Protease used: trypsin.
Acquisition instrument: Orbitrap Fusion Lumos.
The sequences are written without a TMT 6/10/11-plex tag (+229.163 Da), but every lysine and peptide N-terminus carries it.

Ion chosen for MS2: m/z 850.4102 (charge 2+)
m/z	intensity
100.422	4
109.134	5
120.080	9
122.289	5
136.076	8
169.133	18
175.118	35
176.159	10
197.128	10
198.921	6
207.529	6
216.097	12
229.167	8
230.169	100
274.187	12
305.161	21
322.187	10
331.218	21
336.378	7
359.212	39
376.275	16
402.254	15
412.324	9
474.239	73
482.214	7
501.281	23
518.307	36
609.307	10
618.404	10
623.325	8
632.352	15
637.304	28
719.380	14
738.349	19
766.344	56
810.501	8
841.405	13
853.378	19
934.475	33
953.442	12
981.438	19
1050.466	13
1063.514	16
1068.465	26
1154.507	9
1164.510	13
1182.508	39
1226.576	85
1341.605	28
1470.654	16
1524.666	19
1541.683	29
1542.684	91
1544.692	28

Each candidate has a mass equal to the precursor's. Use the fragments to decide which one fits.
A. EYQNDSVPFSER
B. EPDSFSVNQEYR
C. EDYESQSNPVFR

C (EDYESQSNPVFR). Ion types: b and y; matched: 4 for A, 3 for B and 17 for C.

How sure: very strong, 99%
Marked peaks:
  230.169 cleaved tag
  1226.576 y10+
  474.239 b2+
  766.344 b4+
  1182.508 b8+
  359.212 b1+
  518.307 y4+
  175.118 y1+
  934.475 y8+
  637.304 b3+
  1341.605 y11+
  1068.465 b7+
  501.281 y4-NH3+
  331.218 a1+
  305.161 y2-NH3+
  738.349 a4+
  853.378 b5+
  981.438 b6+
  169.133 int(PV-CO)
  1063.514 y9+
  632.352 y5+
  719.380 y6+
  841.405 precursor-H2O++
  953.442 a6+
  216.097 int(SQ)
  197.128 int(PV)
  609.307 a3+
  322.187 y2+
  120.080 immonium F
  1154.507 a8+
  136.076 immonium Y